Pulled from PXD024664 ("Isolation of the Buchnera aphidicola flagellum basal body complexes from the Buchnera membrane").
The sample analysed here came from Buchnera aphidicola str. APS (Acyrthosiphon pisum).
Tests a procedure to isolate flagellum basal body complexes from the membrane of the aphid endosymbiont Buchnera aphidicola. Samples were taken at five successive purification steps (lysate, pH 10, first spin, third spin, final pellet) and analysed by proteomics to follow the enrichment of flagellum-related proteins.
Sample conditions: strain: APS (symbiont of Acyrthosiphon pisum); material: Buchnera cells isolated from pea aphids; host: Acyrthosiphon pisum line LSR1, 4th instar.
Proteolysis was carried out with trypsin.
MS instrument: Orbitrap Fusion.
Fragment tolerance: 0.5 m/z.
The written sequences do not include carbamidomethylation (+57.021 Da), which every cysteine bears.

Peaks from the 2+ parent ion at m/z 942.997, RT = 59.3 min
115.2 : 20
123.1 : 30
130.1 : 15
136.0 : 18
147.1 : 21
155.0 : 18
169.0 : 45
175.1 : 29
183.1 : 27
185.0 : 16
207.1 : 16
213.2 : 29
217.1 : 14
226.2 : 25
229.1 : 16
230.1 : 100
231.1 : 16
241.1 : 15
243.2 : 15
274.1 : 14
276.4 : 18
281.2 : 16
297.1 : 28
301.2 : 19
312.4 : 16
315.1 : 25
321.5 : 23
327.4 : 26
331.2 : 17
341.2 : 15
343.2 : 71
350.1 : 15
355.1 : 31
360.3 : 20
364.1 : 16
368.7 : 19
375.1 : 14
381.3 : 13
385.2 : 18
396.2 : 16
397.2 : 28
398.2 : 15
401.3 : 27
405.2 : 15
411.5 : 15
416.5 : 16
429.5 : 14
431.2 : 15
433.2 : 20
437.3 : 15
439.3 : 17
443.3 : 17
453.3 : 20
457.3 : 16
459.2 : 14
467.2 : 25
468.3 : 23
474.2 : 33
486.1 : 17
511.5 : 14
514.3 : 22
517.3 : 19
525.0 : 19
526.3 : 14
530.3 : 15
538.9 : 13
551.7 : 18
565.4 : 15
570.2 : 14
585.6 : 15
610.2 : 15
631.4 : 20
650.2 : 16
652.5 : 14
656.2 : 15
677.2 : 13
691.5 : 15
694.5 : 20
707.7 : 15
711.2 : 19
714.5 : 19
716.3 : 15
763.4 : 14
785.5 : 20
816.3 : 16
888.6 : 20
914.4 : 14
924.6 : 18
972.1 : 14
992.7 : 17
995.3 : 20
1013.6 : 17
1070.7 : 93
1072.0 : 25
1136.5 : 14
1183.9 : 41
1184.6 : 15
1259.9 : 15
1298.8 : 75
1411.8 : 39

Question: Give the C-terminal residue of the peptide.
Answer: Arginine (R).

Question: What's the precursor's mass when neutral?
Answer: Computed: 1883.979 Da. Method: (m/z − 1.00728) × 2.

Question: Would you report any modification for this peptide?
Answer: Nope.

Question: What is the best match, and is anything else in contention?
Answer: DNIMLDLGNNAEALILR [high, 99%]

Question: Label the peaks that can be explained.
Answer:
y1	175.1
b2	230.1
a3	315.1
b3	343.2
y3	401.3
b4-NH3	457.3
b4	474.2
y4	514.3
b5-NH3	570.2
y5	585.6
y6	714.5
y7	785.5
y9	1013.6
y10	1070.7
y11	1183.9
y12	1298.8
y13	1411.8

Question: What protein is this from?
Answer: Transcription termination/antitermination protein NusA (nusA, P57459), residues 148 to 164.

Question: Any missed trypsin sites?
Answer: No, none.

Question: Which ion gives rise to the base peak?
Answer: The m/z 230.1 peak is b2, meaning the first 2 residues (DN), charge 1+.